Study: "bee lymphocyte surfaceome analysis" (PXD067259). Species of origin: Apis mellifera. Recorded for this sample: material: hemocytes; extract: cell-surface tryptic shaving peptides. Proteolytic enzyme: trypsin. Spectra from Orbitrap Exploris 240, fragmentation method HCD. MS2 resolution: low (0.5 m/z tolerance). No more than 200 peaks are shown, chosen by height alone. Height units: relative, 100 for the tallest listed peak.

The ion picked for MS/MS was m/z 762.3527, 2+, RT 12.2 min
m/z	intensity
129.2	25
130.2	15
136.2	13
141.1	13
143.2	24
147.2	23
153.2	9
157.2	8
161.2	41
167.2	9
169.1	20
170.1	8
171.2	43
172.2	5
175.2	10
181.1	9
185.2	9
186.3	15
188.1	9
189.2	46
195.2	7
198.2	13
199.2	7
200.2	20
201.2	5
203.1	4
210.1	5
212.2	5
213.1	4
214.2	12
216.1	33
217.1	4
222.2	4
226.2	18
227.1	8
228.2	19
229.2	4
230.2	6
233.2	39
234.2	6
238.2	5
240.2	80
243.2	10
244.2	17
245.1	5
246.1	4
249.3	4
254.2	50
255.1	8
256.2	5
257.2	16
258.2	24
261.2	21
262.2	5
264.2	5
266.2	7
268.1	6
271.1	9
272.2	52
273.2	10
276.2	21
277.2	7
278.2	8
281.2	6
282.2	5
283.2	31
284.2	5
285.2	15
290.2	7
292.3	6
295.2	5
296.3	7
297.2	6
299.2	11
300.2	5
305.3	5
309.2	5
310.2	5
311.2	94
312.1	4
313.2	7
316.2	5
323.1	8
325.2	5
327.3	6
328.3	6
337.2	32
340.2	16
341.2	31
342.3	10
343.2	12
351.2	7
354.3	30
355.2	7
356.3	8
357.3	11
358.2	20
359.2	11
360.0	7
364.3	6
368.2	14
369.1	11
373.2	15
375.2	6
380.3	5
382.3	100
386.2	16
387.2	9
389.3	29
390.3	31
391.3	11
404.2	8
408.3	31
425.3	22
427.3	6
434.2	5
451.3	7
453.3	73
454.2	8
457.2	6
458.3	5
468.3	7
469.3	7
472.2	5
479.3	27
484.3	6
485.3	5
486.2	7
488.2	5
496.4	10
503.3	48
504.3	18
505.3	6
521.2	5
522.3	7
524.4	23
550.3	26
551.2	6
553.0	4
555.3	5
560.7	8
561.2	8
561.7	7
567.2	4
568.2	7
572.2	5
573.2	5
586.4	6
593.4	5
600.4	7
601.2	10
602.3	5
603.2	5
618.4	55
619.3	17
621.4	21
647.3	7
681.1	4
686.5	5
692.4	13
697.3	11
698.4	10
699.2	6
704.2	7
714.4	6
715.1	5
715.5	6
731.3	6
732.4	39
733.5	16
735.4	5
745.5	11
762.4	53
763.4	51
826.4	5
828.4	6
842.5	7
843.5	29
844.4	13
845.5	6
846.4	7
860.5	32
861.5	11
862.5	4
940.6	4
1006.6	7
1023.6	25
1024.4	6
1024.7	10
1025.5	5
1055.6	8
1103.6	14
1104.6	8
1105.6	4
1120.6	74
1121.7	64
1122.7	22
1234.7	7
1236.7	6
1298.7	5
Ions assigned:
147.2 → y1 +K
276.2 → y2 +E
390.3 → y3 +N
503.3 → y4 +L
618.4 → y5 +D
732.4 → y6 +N
860.5 → y7 +Q
1023.6 → y8 +Y
1120.6 → y9 +P
1234.7 → y10 +N
189.2 → b2 +ST
290.2 → b3 +T
404.2 → b4 +N
129.2 → y1-H2O
258.2 → y2-H2O
373.2 → y3-NH3
714.4 → y6-H2O
842.5 → y7-H2O
843.5 → y7-NH3
1006.6 → y8-NH3
171.2 → b2-H2O
272.2 → b3-H2O
386.2 → b4-H2O
484.3 → b5-NH3
647.3 → b6-NH3
161.2 → a2
136.2 → imm. Y
391.3 → y3 isotope
504.3 → y4 isotope
619.3 → y5 isotope
733.5 → y6 isotope
844.4 → y7-NH3 isotope
861.5 → y7 isotope
1121.7 → y9 isotope
Sequence: STTNPYQNDLNEK, 0.99
Monoisotopic mass: 1522.6900 Da
Precursor mass error: +0.6 ppm
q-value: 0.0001
Protein match: Sequestosome-1 (LOC408686, A0A7M7R5H0)
Location: 102-114
Measured neutral mass: 1522.691 Da